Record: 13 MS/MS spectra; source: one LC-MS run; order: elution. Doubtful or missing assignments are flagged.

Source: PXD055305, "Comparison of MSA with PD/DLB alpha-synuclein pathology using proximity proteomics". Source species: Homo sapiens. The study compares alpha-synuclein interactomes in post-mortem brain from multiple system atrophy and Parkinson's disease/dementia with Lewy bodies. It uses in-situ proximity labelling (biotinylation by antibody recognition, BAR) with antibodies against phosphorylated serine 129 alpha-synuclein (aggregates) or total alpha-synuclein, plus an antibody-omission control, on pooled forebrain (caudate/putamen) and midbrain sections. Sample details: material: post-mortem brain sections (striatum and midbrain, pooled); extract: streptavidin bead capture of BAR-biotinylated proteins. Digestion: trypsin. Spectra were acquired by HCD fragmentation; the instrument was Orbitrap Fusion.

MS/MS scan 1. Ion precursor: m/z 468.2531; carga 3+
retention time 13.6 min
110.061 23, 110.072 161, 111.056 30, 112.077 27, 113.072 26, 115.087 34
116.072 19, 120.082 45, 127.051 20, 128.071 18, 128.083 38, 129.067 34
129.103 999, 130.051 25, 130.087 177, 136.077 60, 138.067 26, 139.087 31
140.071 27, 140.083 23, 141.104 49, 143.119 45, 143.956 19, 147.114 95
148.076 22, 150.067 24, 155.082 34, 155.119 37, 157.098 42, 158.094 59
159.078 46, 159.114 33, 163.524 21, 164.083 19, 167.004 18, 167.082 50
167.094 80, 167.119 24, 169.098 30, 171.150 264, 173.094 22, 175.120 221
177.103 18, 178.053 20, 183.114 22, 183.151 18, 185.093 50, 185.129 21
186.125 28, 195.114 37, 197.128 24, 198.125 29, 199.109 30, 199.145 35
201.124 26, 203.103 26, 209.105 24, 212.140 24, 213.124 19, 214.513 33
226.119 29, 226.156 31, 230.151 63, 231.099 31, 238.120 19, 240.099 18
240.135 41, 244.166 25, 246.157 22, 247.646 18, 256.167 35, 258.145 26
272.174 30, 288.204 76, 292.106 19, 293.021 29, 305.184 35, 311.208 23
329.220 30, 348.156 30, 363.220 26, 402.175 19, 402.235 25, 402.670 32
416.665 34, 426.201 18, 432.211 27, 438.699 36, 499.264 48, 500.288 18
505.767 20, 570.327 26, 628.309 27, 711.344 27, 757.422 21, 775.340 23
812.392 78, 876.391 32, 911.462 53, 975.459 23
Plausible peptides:
1. TKVVVTM[+15.9949]EH[+57.0215]SAK: 0.70
2. something unlisted: 0.30
Annotated peaks: 147.114: y1+, 305.184: y3+, 499.264: y4+, 628.309: y5+, 775.340: y6+, 876.391: y7+, 438.699: y7++, 975.459: y8+, 230.151: b2+, 329.220: b3+, 129.103: y1-H2O+, 130.087: y1-NH3+, 201.124: y2-NH3+, 711.344: y6-CH4SO+, 812.392: y7-CH4SO+, 911.462: y8-CH4SO+, 212.140: b2-H2O+, 213.124: b2-NH3+, 311.208: b3-H2O+, 110.072: imm. H

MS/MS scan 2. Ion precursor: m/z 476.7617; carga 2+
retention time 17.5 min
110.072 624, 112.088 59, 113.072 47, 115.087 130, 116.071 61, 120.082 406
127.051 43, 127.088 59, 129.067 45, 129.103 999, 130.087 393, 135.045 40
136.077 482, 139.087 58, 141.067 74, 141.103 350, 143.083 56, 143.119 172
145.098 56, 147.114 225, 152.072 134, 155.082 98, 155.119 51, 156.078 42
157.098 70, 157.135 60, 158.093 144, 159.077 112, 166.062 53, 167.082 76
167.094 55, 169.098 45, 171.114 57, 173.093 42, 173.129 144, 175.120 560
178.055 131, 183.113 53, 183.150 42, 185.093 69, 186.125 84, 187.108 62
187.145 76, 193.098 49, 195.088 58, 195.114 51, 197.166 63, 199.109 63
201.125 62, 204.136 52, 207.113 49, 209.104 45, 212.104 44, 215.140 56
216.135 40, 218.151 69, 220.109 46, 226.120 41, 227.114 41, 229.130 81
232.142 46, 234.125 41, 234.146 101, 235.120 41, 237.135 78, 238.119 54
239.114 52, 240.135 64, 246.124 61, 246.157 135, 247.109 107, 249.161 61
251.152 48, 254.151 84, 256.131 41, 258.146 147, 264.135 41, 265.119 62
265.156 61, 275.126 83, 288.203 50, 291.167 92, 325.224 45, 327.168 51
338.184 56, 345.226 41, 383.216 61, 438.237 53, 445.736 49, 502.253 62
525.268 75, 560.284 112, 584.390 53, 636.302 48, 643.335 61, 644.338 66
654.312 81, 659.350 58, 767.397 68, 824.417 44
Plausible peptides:
1. [+57.0215]-KIESFGSK: 0.60
2. K[+57.0215]IESFGSK: 0.15
3. something unlisted: 0.25
Annotated peaks (first sequence): 147.114: y1+, 234.146: y2+, 291.167: y3+, 438.237: y4+, 525.268: y5+, 654.312: y6+, 767.397: y7+, 186.125: b1+, 258.146: b4++, 129.103: y1-H2O+, 130.087: y1-NH3+, 216.135: y2-H2O+, 636.302: y6-H2O+, 644.338: b5-H2O+, 120.082: imm. F

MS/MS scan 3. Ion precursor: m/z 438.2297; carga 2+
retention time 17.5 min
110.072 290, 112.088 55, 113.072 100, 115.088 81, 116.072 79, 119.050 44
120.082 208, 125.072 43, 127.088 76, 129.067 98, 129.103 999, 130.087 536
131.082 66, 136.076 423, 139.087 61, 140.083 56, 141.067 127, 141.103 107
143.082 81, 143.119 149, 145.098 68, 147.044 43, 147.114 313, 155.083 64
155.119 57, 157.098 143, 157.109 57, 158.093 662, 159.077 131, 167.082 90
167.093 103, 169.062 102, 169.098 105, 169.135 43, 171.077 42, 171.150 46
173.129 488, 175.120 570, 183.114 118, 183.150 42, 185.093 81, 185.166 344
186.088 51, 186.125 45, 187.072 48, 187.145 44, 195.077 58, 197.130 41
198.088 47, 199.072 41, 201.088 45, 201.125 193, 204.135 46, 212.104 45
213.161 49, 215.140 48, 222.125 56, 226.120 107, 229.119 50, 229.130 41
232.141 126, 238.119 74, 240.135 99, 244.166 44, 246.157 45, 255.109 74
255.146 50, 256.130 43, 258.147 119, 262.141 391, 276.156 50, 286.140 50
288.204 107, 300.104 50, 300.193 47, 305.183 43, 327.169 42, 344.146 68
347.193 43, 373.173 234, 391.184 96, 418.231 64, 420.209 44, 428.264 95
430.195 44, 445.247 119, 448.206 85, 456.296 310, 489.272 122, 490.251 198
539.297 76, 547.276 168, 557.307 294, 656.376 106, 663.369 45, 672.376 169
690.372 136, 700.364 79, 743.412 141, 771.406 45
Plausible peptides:
1. [+57.0215]-GASIVEDK: 0.35
2. something unlisted: 0.65
Annotated peaks: 147.114: y1+, 262.141: y2+, 391.184: y3+, 490.251: y4+, 690.372: y6+, 186.088: b2+, 129.103: y1-H2O+, 130.087: y1-NH3+, 373.173: y3-H2O+, 255.109: b3-H2O+, 158.093: a2+, 300.193: int. SIV, 344.146: int. VED

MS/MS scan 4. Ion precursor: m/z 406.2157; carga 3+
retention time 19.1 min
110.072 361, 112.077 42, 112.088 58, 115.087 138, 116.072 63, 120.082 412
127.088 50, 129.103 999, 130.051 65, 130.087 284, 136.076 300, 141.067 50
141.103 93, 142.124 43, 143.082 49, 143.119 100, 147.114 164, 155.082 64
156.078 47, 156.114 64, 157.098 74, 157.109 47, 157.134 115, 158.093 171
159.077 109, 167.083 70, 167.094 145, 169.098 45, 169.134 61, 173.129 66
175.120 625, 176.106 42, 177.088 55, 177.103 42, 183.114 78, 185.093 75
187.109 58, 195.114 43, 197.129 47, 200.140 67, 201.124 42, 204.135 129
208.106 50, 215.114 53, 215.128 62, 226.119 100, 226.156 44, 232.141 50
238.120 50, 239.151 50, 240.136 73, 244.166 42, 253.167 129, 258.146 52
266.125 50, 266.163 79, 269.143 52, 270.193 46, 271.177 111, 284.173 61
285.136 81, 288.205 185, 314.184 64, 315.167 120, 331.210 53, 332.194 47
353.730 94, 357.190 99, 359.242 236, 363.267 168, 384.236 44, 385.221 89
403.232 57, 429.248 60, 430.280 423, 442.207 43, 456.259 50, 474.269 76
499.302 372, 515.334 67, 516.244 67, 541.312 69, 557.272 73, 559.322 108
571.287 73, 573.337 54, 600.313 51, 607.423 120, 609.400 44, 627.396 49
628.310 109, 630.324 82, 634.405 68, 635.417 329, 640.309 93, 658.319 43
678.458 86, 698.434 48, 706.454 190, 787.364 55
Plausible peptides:
1. LRDD[+57.0215]TEAAIR: 0.65
2. LRD[+57.0215]DTEAAIR: 0.10
3. something unlisted: 0.25
Annotated peaks (first sequence): 175.120: y1+, 288.205: y2+, 359.242: y3+, 430.280: y4+, 559.322: y5+, 270.193: b2+, 385.221: b3+, 557.272: b4+, 658.319: b5+, 787.364: b6+, 157.109: y1-H2O+, 158.093: y1-NH3+, 271.177: y2-NH3+, 541.312: y5-H2O+, 253.167: b2-NH3+, 127.088: b2-NH3++, 640.309: b5-H2O+, 630.324: a5+, 112.088: imm. R-NH3

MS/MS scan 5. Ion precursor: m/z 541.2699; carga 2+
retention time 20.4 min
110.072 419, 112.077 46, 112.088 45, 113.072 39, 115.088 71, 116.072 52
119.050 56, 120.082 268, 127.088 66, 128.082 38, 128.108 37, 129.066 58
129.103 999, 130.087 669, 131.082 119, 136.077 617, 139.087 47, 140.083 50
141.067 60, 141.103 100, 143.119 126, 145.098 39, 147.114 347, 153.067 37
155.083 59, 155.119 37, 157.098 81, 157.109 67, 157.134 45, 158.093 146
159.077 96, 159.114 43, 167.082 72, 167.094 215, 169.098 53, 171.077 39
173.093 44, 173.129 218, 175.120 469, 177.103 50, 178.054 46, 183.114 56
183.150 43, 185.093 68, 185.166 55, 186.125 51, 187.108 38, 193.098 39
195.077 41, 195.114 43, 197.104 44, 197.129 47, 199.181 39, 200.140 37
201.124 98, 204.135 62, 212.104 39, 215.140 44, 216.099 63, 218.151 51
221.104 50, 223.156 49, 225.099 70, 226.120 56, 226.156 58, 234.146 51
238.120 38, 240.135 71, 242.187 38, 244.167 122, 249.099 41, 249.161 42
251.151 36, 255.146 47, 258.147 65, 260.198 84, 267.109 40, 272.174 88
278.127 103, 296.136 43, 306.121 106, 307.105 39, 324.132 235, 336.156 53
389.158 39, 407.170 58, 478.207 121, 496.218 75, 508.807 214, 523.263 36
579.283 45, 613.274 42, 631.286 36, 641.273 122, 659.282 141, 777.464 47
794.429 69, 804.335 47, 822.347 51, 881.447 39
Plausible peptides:
1. EH[+57.0215]TAYYIK: 0.25
2. E[+57.0215]HTAYYIK: 0.10
3. [+57.0215]-EHTAYYIK: 0.05
4. something unlisted: 0.60
Annotated peaks (first sequence): 147.114: y1+, 260.198: y2+, 324.132: b2+, 496.218: b4+, 659.282: b5+, 822.347: b6+, 129.103: y1-H2O+, 130.087: y1-NH3+, 242.187: y2-H2O+, 306.121: b2-H2O+, 407.170: b3-H2O+, 478.207: b4-H2O+, 641.273: b5-H2O+, 804.335: b6-H2O+, 296.136: a2+, 631.286: a5+, 336.156: int. TAY, 110.072: imm. H, 136.077: imm. Y

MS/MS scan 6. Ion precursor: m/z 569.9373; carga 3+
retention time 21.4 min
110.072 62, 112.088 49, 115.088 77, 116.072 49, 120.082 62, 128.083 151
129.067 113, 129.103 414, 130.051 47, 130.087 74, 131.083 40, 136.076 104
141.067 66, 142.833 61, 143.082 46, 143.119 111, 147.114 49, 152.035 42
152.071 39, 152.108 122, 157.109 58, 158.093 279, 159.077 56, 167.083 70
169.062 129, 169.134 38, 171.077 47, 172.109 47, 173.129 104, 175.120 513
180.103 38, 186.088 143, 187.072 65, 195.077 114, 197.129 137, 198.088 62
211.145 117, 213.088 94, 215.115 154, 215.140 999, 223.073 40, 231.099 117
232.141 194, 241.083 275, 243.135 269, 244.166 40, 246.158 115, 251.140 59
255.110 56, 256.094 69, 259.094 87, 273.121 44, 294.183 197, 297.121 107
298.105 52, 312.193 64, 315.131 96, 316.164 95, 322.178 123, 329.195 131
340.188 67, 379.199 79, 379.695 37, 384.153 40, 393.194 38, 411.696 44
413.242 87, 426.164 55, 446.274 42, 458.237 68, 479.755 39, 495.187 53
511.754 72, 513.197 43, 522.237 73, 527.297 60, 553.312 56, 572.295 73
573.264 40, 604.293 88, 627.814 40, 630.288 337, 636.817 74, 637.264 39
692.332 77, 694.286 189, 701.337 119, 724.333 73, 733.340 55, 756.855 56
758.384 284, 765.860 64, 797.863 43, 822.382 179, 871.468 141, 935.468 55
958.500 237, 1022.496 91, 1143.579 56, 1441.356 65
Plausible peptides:
1. LEEEGQSLKD[+57.0215]EM[+15.9949]AR: 0.70
2. something unlisted: 0.30
Annotated peaks: 175.120: y1+, 246.158: y2+, 393.194: y3+, 522.237: y4+, 694.286: y5+, 822.382: y6+, 411.696: y6++, 935.468: y7+, 1022.496: y8+, 511.754: y8++, 604.293: y10++, 733.340: y12++, 797.863: y13++, 243.135: b2+, 157.109: y1-H2O+, 158.093: y1-NH3+, 329.195: y3-CH4SO+, 458.237: y4-CH4SO+, 630.288: y5-CH4SO+, 758.384: y6-CH4SO+, 379.695: y6-CH4SO++, 871.468: y7-CH4SO+, 958.500: y8-CH4SO+, 479.755: y8-CH4SO++, 1143.579: y10-CH4SO+, 572.295: y10-CH4SO++, 701.337: y12-CH4SO++, 724.333: y12-H2O++, 765.860: y13-CH4SO++, 215.140: a2+, 255.110: int. GQS-H2O, 273.121: int. GQS, 297.121: int. EGQ-H2O, 315.131: int. EGQ, 112.088: imm. R-NH3

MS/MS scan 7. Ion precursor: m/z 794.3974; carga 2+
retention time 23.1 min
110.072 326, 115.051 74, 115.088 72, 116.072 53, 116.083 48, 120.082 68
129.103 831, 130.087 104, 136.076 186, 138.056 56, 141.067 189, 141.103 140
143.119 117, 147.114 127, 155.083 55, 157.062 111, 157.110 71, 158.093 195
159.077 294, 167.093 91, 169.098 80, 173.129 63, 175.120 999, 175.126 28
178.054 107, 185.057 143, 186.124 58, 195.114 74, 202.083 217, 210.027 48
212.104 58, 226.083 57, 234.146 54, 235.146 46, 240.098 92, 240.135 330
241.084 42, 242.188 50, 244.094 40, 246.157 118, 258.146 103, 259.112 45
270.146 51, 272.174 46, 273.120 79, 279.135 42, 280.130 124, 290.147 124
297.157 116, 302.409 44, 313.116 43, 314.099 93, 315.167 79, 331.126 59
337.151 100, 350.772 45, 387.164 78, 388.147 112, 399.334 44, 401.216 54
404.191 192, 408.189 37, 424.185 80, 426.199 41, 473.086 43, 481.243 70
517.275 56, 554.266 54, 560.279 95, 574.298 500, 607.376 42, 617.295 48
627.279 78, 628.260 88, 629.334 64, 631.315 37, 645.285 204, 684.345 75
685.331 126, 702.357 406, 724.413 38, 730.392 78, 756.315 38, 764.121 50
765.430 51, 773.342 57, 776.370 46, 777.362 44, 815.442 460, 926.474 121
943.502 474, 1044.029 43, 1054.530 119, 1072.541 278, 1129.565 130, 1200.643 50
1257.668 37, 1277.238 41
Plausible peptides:
1. SNEK[+57.0215]EQLQGLNDR: 0.45
2. SNEKE[+57.0215]QLQGLNDR: 0.25
3. something unlisted: 0.30
Annotated peaks (first sequence): 175.120: y1+, 290.147: y2+, 404.191: y3+, 517.275: y4+, 574.298: y5+, 702.357: y6+, 815.442: y7+, 943.502: y8+, 1072.541: y9+, 1257.668: y10+, 629.334: y10++, 202.083: b2+, 331.126: b3+, 645.285: b5+, 773.342: b6+, 157.110: y1-H2O+, 158.093: y1-NH3+, 273.120: y2-NH3+, 387.164: y3-NH3+, 684.345: y6-H2O+, 685.331: y6-NH3+, 926.474: y8-NH3+, 1054.530: y9-H2O+, 185.057: b2-NH3+, 313.116: b3-H2O+, 314.099: b3-NH3+, 627.279: b5-H2O+, 628.260: b5-NH3+, 756.315: b6-NH3+, 617.295: a5+, 226.083: int. NE-H2O, 244.094: int. NE, 297.157: int. EK[+57.0215]-H2O, 315.167: int. EK[+57.0215]

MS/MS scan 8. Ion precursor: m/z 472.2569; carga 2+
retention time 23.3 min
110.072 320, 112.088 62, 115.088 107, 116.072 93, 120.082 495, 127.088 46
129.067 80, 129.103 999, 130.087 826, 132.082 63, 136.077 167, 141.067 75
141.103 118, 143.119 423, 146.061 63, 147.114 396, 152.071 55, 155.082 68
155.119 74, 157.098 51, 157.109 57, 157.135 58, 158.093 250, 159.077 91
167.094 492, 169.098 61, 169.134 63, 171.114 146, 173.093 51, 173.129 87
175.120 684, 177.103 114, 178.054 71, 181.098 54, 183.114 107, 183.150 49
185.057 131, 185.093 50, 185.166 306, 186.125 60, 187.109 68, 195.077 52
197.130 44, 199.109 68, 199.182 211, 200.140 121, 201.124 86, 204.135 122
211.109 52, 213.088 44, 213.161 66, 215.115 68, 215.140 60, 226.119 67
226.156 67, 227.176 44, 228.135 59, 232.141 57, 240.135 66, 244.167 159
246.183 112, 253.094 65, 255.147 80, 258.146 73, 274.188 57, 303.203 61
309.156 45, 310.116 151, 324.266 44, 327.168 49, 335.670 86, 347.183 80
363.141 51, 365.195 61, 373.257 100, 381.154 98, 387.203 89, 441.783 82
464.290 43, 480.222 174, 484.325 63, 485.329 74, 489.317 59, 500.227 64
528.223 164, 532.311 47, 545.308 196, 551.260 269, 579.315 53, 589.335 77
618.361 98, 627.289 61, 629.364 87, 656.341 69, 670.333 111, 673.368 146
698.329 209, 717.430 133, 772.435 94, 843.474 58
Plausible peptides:
1. GIH[+57.0215]DAFVK: 0.90
PTMs: carbamidomethylation on H3; Precursor mass error: +7.3 ppm; Protein match: Succinate-semialdehyde dehydrogenase, mitochondrial (ALDH5A1, P51649); Location: 351-358
Annotated peaks: 147.114: y1+, 246.183: y2+, 464.290: y4+, 579.315: y5+, 387.203: y6++, 171.114: b2+, 365.195: b3+, 480.222: b4+, 551.260: b5+, 698.329: b6+, 129.103: y1-H2O+, 130.087: y1-NH3+, 347.183: b3-H2O+, 143.119: a2+, 670.333: a6+, 381.154: int. H[+57.0215]DA, 528.223: int. H[+57.0215]DAF, 110.072: imm. H, 120.082: imm. F

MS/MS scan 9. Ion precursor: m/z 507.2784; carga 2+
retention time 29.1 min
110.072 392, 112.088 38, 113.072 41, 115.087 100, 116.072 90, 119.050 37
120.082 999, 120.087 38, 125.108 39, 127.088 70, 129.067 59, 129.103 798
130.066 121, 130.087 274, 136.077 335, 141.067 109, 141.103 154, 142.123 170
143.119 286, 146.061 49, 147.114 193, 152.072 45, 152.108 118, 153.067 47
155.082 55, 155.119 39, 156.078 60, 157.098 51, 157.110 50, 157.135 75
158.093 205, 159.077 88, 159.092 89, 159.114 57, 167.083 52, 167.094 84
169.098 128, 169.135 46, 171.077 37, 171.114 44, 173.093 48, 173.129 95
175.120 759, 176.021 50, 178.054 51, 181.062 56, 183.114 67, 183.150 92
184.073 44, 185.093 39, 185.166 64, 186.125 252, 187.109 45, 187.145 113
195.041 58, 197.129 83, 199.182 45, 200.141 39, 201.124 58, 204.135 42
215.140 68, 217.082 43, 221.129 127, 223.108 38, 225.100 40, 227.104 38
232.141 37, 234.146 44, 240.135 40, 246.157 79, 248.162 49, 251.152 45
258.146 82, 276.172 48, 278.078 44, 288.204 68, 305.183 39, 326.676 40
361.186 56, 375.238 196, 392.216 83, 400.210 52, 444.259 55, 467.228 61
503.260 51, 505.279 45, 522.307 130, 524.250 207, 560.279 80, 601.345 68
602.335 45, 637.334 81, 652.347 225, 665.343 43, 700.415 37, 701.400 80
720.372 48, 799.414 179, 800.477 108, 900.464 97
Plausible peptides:
1. LTFKYE[+57.0215]R: 0.75
2. something unlisted: 0.25
Annotated peaks: 175.120: y1+, 361.186: y2+, 524.250: y3+, 652.347: y4+, 326.676: y4++, 799.414: y5+, 400.210: y5++, 900.464: y6+, 215.140: b2+, 157.110: y1-H2O+, 158.093: y1-NH3+, 197.129: b2-H2O+, 187.145: a2+, 112.088: imm. R-NH3, 120.082: imm. F, 136.077: imm. Y

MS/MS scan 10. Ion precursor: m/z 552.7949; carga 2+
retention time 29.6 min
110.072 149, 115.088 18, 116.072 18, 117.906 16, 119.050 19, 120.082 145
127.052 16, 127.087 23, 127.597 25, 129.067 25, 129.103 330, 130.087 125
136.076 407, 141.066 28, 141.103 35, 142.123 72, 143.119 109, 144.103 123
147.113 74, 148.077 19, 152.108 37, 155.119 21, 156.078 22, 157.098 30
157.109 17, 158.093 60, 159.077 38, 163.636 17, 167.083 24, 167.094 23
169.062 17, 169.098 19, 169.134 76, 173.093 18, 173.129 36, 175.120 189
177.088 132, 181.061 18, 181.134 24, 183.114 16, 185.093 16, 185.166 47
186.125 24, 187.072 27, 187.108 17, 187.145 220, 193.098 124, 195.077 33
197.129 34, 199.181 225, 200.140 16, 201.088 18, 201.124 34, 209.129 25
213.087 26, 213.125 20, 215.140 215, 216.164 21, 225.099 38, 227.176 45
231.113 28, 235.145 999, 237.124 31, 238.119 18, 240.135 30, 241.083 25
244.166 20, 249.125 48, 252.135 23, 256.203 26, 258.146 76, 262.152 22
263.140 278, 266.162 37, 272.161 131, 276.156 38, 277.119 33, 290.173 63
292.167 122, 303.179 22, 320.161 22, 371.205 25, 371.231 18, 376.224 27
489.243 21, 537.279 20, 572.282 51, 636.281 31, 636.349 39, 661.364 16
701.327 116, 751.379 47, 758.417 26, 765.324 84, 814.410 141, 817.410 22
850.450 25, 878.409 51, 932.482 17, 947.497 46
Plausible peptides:
1. LLIEM[+15.9949]E[+57.0215]QR: 0.40
2. something unlisted: 0.60
Annotated peaks: 175.120: y1+, 303.179: y2+, 489.243: y3+, 636.281: y4+, 765.324: y5+, 878.409: y6+, 227.176: b2+, 157.109: y1-H2O+, 158.093: y1-NH3+, 572.282: y4-CH4SO+, 701.327: y5-CH4SO+, 814.410: y6-CH4SO+, 199.181: a2+

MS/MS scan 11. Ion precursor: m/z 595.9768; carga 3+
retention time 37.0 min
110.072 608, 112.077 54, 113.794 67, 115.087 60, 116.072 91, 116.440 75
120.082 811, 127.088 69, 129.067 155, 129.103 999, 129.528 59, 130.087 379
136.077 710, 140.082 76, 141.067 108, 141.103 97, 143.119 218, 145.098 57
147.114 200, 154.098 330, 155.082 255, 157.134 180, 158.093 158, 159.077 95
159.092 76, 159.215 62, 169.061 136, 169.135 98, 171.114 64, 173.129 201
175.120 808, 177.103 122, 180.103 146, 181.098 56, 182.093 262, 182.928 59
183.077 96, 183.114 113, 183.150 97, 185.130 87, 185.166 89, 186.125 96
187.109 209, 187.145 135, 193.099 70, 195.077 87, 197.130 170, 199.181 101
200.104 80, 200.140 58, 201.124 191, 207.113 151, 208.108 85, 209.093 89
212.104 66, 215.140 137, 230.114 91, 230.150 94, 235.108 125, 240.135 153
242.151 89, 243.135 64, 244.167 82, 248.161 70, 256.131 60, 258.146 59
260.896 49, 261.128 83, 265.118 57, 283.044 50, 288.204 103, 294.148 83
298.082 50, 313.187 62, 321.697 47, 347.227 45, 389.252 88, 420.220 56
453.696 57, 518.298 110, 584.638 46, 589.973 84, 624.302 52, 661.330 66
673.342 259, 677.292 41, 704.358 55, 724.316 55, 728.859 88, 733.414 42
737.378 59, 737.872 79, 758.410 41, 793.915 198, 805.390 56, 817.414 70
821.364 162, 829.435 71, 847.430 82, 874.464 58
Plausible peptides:
1. QALQGEREGLE[+57.0215]ETLR: 0.65
2. QALQGEREGLEE[+57.0215]TLR: 0.05
3. something unlisted: 0.30
Annotated peaks (first sequence): 175.120: y1+, 288.204: y2+, 389.252: y3+, 518.298: y4+, 704.358: y5+, 874.464: y7+, 673.342: y11++, 737.378: y12++, 793.915: y13++, 829.435: y14++, 200.104: b2+, 313.187: b3+, 158.093: y1-NH3+, 186.125: y3-H2O++, 728.859: y12-NH3++, 182.093: b2-H2O+, 183.077: b2-NH3+, 589.973: p-H2O+++

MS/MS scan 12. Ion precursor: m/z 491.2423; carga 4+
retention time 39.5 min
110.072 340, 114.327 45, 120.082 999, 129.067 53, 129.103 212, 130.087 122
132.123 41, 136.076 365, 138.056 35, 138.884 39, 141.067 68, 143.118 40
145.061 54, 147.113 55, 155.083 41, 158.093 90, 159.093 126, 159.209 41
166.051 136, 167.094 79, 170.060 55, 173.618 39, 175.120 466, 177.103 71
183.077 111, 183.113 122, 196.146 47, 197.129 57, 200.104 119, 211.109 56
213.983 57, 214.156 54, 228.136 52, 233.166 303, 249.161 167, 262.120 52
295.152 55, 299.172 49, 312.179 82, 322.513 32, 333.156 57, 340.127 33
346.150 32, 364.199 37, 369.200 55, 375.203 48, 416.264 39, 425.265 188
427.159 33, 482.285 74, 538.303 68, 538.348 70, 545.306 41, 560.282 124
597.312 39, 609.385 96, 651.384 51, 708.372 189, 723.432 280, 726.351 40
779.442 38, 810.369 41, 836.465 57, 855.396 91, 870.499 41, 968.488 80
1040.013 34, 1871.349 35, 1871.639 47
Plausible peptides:
1. AQVQLDSDHLEED[+57.0215]IHR: 0.65
2. something unlisted: 0.35
Annotated peaks: 175.120: y1+, 312.179: y2+, 425.265: y3+, 597.312: y4+, 726.351: y5+, 855.396: y6+, 968.488: y7+, 200.104: b2+, 299.172: b3+, 158.093: y1-NH3+, 295.152: y2-NH3+, 183.077: b2-NH3+, 340.127: int. SDH, 110.072: imm. H

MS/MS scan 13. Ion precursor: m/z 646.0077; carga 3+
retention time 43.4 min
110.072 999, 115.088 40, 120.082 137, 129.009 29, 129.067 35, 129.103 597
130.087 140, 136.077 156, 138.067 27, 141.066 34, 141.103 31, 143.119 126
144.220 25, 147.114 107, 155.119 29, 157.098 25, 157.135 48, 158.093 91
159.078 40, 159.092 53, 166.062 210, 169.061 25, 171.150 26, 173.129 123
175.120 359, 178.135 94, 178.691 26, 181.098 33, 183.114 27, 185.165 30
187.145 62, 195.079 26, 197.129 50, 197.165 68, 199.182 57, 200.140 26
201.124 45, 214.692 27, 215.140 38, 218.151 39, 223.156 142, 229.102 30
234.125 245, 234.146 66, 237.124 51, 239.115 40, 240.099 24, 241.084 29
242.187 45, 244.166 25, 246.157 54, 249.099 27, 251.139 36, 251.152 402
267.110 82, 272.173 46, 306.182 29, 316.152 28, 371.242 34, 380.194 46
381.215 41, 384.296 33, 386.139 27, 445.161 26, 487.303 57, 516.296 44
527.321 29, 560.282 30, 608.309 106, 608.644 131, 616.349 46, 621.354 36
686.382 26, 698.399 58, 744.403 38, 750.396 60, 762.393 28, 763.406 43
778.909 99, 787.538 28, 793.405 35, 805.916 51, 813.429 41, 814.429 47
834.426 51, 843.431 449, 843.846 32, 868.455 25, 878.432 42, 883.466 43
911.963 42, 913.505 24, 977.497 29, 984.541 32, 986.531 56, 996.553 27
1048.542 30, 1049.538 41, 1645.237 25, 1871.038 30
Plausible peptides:
1. IHEEE[+57.0215]VRELQEQLAR: 0.35
2. IHEE[+57.0215]EVRELQEQLAR: 0.35
3. something unlisted: 0.30
Annotated peaks (first sequence): 175.120: y1+, 246.157: y2+, 487.303: y4+, 616.349: y5+, 744.403: y6+, 986.531: y8+, 621.354: y10++, 778.909: y12++, 843.431: y13++, 911.963: y14++, 608.309: y14+++, 251.152: b2+, 380.194: b3+, 158.093: y1-NH3+, 834.426: y13-H2O++, 223.156: a2+, 445.161: int. EEE[+57.0215], 110.072: imm. H, 608.644: y14+++ iso1